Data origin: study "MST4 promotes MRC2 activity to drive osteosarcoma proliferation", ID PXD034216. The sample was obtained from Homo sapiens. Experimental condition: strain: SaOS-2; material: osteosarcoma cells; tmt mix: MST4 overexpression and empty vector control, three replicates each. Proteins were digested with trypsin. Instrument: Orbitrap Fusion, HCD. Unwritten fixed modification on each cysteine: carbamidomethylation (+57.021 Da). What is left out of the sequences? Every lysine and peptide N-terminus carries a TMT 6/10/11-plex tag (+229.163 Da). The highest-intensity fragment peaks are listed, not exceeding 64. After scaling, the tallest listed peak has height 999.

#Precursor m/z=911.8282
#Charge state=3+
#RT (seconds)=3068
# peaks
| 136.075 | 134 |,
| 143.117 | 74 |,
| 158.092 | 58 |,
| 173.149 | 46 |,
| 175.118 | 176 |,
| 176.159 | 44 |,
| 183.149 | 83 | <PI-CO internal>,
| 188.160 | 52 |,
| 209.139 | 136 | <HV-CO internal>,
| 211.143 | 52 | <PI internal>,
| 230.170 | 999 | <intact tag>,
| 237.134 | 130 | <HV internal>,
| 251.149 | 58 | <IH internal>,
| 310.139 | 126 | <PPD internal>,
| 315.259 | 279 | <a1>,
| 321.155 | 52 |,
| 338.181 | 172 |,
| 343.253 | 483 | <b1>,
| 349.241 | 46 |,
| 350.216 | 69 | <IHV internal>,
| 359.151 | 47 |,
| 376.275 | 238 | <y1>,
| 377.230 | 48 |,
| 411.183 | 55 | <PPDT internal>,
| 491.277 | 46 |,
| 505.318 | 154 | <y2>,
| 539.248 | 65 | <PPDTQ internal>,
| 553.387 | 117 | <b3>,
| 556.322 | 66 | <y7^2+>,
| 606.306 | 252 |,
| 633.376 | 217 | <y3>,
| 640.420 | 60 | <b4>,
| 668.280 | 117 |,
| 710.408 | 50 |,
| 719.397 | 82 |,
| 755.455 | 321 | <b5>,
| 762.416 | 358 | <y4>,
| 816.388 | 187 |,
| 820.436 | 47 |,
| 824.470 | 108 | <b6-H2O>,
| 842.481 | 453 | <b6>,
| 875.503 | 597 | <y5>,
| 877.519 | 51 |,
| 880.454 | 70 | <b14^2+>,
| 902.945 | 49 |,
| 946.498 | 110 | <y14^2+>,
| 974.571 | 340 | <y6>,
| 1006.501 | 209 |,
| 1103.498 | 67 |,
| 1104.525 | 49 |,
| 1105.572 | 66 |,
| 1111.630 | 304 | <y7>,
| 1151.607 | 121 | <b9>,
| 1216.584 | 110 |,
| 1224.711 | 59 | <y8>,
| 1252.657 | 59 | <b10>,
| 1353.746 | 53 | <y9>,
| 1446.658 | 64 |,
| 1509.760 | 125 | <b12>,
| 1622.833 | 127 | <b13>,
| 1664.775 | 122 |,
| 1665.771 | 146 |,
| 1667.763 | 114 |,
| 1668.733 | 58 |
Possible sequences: {"LPISDSPPDTQEIHVIEQEK": "confident"}
Formula: C115[13C]8H199N27[15N]2O40; Theoretical neutral mass: 2732.4638 Da; Matched intensity: 70%; Bonds covered: 16 of 19; Organism: Homo sapiens; Order not fixed by the main ion series: P2-I3, P7-D9